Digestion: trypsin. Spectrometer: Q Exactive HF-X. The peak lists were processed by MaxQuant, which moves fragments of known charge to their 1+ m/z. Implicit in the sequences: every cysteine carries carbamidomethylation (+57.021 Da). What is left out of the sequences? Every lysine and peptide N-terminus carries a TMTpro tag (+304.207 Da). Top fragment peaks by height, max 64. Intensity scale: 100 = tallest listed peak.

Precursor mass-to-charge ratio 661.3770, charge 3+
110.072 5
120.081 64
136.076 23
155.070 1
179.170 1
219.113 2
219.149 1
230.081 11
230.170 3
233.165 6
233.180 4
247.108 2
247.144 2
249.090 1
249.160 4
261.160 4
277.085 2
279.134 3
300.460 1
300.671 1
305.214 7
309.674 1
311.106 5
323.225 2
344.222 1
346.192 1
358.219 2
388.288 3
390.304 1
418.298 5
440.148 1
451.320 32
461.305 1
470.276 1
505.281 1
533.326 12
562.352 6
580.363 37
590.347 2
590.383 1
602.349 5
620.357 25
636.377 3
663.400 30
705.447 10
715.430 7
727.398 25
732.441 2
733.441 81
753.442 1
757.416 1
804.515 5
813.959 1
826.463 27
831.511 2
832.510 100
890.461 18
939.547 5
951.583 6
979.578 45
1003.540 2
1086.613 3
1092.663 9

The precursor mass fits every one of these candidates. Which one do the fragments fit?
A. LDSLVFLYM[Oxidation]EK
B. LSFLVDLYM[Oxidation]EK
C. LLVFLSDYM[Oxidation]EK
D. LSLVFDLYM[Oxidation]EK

Candidate A, LDSLVFLYM[Oxidation]EK.

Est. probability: 0.99
Peak identities: 120.081 -> imm(F), 136.076 -> imm(Y), 219.149 -> internal VF-CO, 233.165 -> internal FL-CO, 247.144 -> internal VF, 249.090 -> internal M[Oxidation]E-CO, 261.160 -> internal FL, 277.085 -> internal M[Oxidation]E, 305.214 -> cleaved tag, 311.106 -> internal YM[Oxidation], 390.304 -> a1, 418.298 -> b1, 440.148 -> internal YM[Oxidation]E, 451.320 -> y1, 533.326 -> b2, 562.352 -> y2-H2O, 580.363 -> y2, 602.349 -> b3-H2O, 620.357 -> b3, 663.400 -> y3-CH4SO, 705.447 -> a4, 715.430 -> b4-H2O, 727.398 -> y3, 733.441 -> b4, 804.515 -> a5, 826.463 -> y4-CH4SO, 832.510 -> b5, 890.461 -> y4, 939.547 -> y5-CH4SO, 951.583 -> a6, 979.578 -> b6, 1003.540 -> y5, 1086.613 -> y6-CH4SO, 1092.663 -> b7